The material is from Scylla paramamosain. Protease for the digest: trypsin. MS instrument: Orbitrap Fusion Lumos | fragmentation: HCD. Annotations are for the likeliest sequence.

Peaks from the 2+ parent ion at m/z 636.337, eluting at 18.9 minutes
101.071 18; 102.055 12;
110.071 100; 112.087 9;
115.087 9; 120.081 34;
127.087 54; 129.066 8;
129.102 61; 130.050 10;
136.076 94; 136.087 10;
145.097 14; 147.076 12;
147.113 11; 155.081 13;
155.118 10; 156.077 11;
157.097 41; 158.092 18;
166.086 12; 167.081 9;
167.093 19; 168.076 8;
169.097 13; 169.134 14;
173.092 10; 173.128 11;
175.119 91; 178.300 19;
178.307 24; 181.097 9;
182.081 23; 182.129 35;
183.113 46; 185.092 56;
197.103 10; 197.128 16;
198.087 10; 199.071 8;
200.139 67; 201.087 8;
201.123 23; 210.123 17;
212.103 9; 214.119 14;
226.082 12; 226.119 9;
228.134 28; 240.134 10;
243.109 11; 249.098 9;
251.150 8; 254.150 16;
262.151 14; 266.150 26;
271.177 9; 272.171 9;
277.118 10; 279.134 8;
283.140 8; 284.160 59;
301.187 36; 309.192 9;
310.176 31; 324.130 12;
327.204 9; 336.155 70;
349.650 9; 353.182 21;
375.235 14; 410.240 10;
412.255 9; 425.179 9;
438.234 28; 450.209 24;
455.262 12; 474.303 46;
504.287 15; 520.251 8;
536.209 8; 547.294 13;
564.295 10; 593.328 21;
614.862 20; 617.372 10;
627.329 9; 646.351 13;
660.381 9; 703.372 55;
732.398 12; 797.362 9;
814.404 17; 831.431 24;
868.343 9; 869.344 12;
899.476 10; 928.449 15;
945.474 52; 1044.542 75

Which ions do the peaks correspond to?
y1 +R (175.12), y2 +S (262.15), y3 +L (375.24), y4 +V (474.30), y6 +GD (646.35), y7 +G (703.37), y8 +Q (831.43), y9 +N (945.47), y10 +V (1044.54), b2 +QV (228.13), b3 +V (327.20), y1-NH3 (158.09), y8-NH3 (814.40), y9-NH3 (928.45), b2-H2O (210.12), b3-H2O (309.19), b3-NH3 (310.18), a1 (101.07), a2 (200.14), precursor-H2O^2+ (627.33), int(QGG) (243.11), imm R-NH3 (112.09)

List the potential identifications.
QVVNQGGDVLSR, almost certain, 99%

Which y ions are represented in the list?
y1, y2, y3, y4, y6, y7, y8, y9 and y10.

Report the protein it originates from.
Microtubule-actin cross-linking factor 1 (O3P69_011965, A0AAW0SK90), residues 4425 to 4436.